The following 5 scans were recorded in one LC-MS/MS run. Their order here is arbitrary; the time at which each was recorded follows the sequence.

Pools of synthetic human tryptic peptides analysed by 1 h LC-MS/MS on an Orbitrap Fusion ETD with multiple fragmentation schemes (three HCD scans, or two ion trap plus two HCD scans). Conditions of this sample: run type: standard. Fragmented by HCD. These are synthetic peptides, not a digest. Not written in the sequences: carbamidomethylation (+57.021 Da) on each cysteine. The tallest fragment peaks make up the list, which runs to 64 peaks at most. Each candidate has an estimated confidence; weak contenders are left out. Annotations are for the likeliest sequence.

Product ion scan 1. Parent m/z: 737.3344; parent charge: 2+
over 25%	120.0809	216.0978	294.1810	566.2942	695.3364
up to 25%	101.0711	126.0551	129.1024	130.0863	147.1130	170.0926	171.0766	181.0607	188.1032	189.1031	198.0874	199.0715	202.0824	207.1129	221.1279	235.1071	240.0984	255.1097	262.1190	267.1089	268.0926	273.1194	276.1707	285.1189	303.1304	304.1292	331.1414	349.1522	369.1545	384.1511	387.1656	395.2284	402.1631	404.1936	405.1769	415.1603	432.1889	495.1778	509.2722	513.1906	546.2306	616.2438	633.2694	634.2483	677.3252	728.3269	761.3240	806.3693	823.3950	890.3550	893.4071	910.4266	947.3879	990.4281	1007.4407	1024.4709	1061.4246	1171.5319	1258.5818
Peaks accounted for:
| m/z | ion |
|---|---|
| 101.0711 | a1+ |
| 120.0809 | immonium F |
| 129.1024 | y1-H2O+ |
| 130.0863 | y1-NH3+ |
| 147.1130 | y1+ |
| 188.1032 | a2+ |
| 198.0874 | b2-H2O+ |
| 199.0715 | b2-NH3+ |
| 202.0824 | int NS |
| 207.1129 | int SF-CO |
| 216.0978 | b2+ |
| 235.1071 | int SF |
| 255.1097 | int GNT-H2O |
| 262.1190 | int FN |
| 273.1194 | int GNT |
| 276.1707 | y2-H2O+ |
| 285.1189 | b3-H2O+ |
| 294.1810 | y2+ |
| 303.1304 | b3+ |
| 331.1414 | int SFN-H2O |
| 349.1522 | int SFN |
| 395.2284 | y3+ |
| 402.1631 | int SQEG |
| 432.1889 | b4-H2O+ |
| 509.2722 | y4+ |
| 546.2306 | b5-H2O+ |
| 566.2942 | y5+ |
| 633.2694 | b6-H2O+ |
| 634.2483 | b6-NH3+ |
| 677.3252 | y6-H2O+ |
| 695.3364 | y6+ |
| 728.3269 | precursor-H2O++ |
| 761.3240 | b7-H2O+ |
| 806.3693 | y7-NH3+ |
| 823.3950 | y7+ |
| 893.4071 | y8-NH3+ |
| 910.4266 | y8+ |
| 947.3879 | b9-H2O+ |
| 1007.4407 | y9-NH3+ |
| 1024.4709 | y9+ |
| 1061.4246 | b10-H2O+ |
| 1171.5319 | y10+ |
| 1258.5818 | y11+ |
Candidates, best first:
* QSSFNSQEGNTFK (confident, 99%)
RT (min): 23.9

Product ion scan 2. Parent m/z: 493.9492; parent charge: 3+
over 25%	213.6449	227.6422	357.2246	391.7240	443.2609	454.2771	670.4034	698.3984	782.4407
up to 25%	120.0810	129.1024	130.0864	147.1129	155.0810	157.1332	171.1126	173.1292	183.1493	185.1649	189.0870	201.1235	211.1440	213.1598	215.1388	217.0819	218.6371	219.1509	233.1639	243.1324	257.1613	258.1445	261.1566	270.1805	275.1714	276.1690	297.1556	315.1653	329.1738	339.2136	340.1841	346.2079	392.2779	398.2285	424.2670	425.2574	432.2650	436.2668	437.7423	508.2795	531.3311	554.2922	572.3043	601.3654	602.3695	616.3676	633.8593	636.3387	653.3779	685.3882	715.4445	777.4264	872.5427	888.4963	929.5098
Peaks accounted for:
| m/z | ion |
|---|---|
| 120.0810 | immonium F |
| 129.1024 | y1-H2O+ |
| 130.0864 | y1-NH3+ |
| 147.1129 | y1+ |
| 173.1292 | int LS-CO |
| 183.1493 | int PL-CO |
| 201.1235 | int LS |
| 211.1440 | int PL |
| 215.1388 | int LE-CO |
| 218.6371 | b4-H2O++ |
| 227.6422 | b4++ |
| 243.1324 | int LE |
| 257.1613 | y2-H2O+ |
| 258.1445 | y2-NH3+ |
| 275.1714 | y2+ |
| 276.1690 | b5++ |
| 297.1556 | int PAQ |
| 339.2136 | b3-H2O+ |
| 340.1841 | int PLE |
| 346.2079 | y3+ |
| 357.2246 | b3+ |
| 391.7240 | y7++ |
| 398.2285 | b7++ |
| 436.2668 | b4-H2O+ |
| 443.2609 | y4+ |
| 454.2771 | b4+ |
| 508.2795 | int PLEPA |
| 554.2922 | y5-H2O+ |
| 572.3043 | y5+ |
| 636.3387 | int PLEPAQ |
| 670.4034 | a6+ |
| 685.3882 | y6+ |
| 698.3984 | b6+ |
| 782.4407 | y7+ |
| 929.5098 | y8+ |
Candidates, best first:
* RLSPPFPLEPAQK (confident, 99%)
RT (min): 37.3

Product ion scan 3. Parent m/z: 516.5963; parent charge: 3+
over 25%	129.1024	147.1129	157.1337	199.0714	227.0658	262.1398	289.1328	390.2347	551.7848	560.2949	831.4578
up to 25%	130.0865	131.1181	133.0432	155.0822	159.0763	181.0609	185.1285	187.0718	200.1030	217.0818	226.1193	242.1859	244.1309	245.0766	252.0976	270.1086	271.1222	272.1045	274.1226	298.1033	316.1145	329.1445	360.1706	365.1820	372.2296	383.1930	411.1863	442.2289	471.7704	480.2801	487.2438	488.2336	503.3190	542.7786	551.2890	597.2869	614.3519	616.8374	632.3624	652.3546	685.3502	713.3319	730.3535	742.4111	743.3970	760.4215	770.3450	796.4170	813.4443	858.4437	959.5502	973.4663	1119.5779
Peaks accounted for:
| m/z | ion |
|---|---|
| 129.1024 | y1-H2O+ |
| 130.0865 | y1-NH3+ |
| 133.0432 | immonium C(cam) |
| 147.1129 | y1+ |
| 157.1337 | int AI-CO |
| 159.0763 | int DA-CO |
| 185.1285 | int AI |
| 187.0718 | int DA |
| 200.1030 | int AQ |
| 217.0818 | a2+ |
| 227.0658 | b2-H2O+ |
| 242.1859 | int LK |
| 244.1309 | y2-H2O+ |
| 245.0766 | b2+ |
| 262.1398 | y2+ |
| 274.1226 | int IC |
| 289.1328 | int CK |
| 298.1033 | b3-H2O+ |
| 316.1145 | b3+ |
| 329.1445 | int AQE |
| 360.1706 | int CKA |
| 390.2347 | y3+ |
| 411.1863 | b4-H2O+ |
| 442.2289 | int AQEL |
| 471.7704 | y8-NH3++ |
| 480.2801 | y8++ |
| 503.3190 | y4+ |
| 551.2890 | y9-H2O++ |
| 551.7848 | y9-NH3++ |
| 560.2949 | y9++ |
| 614.3519 | y5-H2O+ |
| 616.8374 | y10++ |
| 632.3624 | y5+ |
| 652.3546 | y11++ |
| 742.4111 | y6-H2O+ |
| 743.3970 | y6-NH3+ |
| 760.4215 | y6+ |
| 770.3450 | b7-H2O+ |
| 813.4443 | y7-H2O+ |
| 831.4578 | y7+ |
| 959.5502 | y8+ |
| 1119.5779 | y9+ |
Candidates, best first:
* EDAICKAQELKDK (confident, 99%)
RT (min): 21.1

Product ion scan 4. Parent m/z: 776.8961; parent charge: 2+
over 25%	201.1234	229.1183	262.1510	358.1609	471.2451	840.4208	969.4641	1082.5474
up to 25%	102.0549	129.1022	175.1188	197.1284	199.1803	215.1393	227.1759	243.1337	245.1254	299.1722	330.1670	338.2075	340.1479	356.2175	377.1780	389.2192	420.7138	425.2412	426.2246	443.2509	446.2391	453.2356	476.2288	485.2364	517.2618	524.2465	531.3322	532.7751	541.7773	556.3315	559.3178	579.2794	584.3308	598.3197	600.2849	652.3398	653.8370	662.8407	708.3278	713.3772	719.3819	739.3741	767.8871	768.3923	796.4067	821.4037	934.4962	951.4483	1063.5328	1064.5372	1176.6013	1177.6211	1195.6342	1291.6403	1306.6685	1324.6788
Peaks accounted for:
| m/z | ion |
|---|---|
| 102.0549 | immonium E |
| 175.1188 | y1+ |
| 199.1803 | int IL-CO |
| 201.1234 | a2+ |
| 215.1393 | int LE-CO |
| 227.1759 | int IL |
| 229.1183 | b2+ |
| 243.1337 | int LE |
| 245.1254 | y2-NH3+ |
| 262.1510 | y2+ |
| 330.1670 | a3+ |
| 338.2075 | int LEI-H2O |
| 340.1479 | b3-H2O+ |
| 356.2175 | int LEI |
| 358.1609 | b3+ |
| 377.1780 | y3+ |
| 420.7138 | y7++ |
| 443.2509 | a4+ |
| 453.2356 | b4-H2O+ |
| 471.2451 | b4+ |
| 476.2288 | y8-H2O++ |
| 485.2364 | y8++ |
| 524.2465 | y4+ |
| 532.7751 | y9-H2O++ |
| 541.7773 | y9++ |
| 556.3315 | a5+ |
| 584.3308 | b5+ |
| 598.3197 | y10++ |
| 652.3398 | y5+ |
| 653.8370 | y11-H2O++ |
| 662.8407 | y11++ |
| 713.3772 | b6+ |
| 719.3819 | y12++ |
| 739.3741 | y6+ |
| 767.8871 | precursor-H2O++ |
| 768.3923 | precursor-H2O++ isotope |
| 796.4067 | b7-H2O+ |
| 840.4208 | y7+ |
| 951.4483 | y8-H2O+ |
| 969.4641 | y8+ |
| 1064.5372 | y9-H2O+ |
| 1082.5474 | y9+ |
| 1177.6211 | y10-H2O+ |
| 1195.6342 | y10+ |
| 1291.6403 | b11+ |
| 1306.6685 | y11-H2O+ |
| 1324.6788 | y11+ |
Candidates, best first:
* DLEILETSKFDSR (confident, 99%)
RT (min): 39.7

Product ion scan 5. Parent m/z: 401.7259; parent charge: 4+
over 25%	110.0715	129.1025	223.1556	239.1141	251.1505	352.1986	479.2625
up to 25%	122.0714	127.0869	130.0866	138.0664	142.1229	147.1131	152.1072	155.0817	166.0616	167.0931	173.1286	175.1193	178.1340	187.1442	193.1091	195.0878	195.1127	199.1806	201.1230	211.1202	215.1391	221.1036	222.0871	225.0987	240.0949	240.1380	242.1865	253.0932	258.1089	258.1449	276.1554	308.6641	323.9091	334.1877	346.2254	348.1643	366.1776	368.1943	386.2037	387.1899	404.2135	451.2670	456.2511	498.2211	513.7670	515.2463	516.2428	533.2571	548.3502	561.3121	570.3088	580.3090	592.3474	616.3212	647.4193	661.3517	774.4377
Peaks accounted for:
| m/z | ion |
|---|---|
| 110.0715 | immonium H |
| 129.1025 | y1-H2O+ |
| 130.0866 | y1-NH3+ |
| 147.1131 | y1+ |
| 187.1442 | a2+ |
| 211.1202 | int TH-CO |
| 215.1391 | b2+ |
| 221.1036 | int TH-H2O |
| 223.1556 | int HL-CO |
| 225.0987 | int DH-CO |
| 239.1141 | int TH |
| 242.1865 | int LK |
| 251.1505 | int HL |
| 253.0932 | int DH |
| 258.1089 | int EQ |
| 258.1449 | y2-H2O+ |
| 276.1554 | y2+ |
| 334.1877 | b3-H2O+ |
| 352.1986 | b3+ |
| 366.1776 | int IDH |
| 386.2037 | y3-H2O+ |
| 387.1899 | y3-NH3+ |
| 404.2135 | y3+ |
| 456.2511 | y7++ |
| 479.2625 | int HLID |
| 513.7670 | y8++ |
| 515.2463 | y4-H2O+ |
| 533.2571 | y4+ |
| 570.3088 | y9++ |
| 661.3517 | y5+ |
| 774.4377 | y6+ |
Candidates, best first:
* LTHLIDHLKEQEK (confident, 99%)
RT (min): 23.9